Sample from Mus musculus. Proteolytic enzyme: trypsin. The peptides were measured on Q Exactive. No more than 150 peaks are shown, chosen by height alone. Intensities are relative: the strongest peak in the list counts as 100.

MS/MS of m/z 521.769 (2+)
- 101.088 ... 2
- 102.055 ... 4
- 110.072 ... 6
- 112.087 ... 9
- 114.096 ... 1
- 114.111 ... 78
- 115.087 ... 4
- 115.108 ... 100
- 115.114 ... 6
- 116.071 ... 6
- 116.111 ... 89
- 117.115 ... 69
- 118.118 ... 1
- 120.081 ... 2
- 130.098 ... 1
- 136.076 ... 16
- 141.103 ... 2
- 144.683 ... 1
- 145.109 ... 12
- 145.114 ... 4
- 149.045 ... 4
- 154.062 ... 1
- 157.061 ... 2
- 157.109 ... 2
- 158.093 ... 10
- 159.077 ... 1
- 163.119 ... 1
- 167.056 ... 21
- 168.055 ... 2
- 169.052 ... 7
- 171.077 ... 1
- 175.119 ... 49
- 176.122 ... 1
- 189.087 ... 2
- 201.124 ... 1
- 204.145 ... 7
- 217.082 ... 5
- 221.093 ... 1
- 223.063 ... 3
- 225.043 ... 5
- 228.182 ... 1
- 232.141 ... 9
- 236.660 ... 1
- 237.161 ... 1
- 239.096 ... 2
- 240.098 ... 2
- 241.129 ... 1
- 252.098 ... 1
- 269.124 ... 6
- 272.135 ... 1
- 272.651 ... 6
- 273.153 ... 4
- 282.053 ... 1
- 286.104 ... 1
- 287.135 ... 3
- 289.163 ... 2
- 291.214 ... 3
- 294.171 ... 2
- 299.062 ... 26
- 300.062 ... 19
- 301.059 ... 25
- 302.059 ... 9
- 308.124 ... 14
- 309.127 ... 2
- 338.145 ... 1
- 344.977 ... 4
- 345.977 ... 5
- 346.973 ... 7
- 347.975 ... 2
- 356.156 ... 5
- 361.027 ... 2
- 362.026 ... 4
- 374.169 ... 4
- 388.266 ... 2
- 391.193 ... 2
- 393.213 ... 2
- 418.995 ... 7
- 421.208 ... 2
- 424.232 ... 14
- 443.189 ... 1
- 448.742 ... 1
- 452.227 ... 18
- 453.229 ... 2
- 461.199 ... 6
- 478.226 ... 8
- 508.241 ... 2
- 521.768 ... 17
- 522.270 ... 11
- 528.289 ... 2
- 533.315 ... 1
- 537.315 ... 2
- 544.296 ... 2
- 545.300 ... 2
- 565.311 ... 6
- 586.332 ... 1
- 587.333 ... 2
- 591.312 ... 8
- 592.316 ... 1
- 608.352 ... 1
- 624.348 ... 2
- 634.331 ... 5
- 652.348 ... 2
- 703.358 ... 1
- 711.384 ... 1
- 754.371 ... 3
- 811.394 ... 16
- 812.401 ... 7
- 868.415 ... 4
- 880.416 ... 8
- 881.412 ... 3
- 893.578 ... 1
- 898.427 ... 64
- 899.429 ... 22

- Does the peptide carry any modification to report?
  Yes, the peptide carries an iTRAQ 4-plex tag on the N-terminus.

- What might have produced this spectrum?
  [iTRAQ4plex]-SGYLSSER (near certain, 99%)

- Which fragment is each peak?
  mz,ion
102.055,immonium E
112.087,immonium R-NH3
114.111,tag reporter
115.108,tag reporter
115.114,tag reporter
116.111,tag reporter
117.115,tag reporter
118.118,tag reporter iso1
136.076,immonium Y
145.109,cleaved tag
157.109,y1-H2O
158.093,y1-NH3
175.119,y1
176.122,y1 iso1
204.145,a1
232.141,b1
287.135,y2-NH3
289.163,b2
374.169,y3-NH3
391.193,y3
421.208,int GYLS
424.232,a3
452.227,b3
453.229,b3 iso1
461.199,y4-NH3
478.226,y4
521.768,prec^2
522.270,prec^2 iso1
537.315,a4
565.311,b4
591.312,y5
592.316,y5 iso1
624.348,a5
634.331,b5-H2O
652.348,b5
754.371,y6
811.394,y7
812.401,y7 iso1
868.415,b7

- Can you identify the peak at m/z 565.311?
  The signal at m/z 565.311 is annotated b4: the first 4 residues (SGYL), charge 1+.

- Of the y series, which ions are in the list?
  y1, y3, y4, y5, y6 and y7.

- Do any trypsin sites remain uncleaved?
  Zero missed sites.